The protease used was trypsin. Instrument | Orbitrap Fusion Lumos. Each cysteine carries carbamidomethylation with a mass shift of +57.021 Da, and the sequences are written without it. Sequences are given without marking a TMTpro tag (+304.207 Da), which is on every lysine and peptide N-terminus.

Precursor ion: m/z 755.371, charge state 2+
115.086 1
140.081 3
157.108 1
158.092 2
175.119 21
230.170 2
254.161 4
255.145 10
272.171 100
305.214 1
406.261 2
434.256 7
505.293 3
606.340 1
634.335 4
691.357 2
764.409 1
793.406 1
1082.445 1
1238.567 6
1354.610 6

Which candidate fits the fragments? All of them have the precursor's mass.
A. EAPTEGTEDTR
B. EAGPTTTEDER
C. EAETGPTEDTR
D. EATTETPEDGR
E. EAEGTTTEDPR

E: EAEGTTTEDPR.

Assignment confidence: 99%
Fragment matches: y1-H2O (157.108), y1-NH3 (158.092), y1 (175.119), y2-H2O (254.161), y2-NH3 (255.145), y2 (272.171), intact tag (305.214), a1 (406.261), b1 (434.256), b2 (505.293), a3 (606.340), b3 (634.335), b4 (691.357), b9 (1238.567)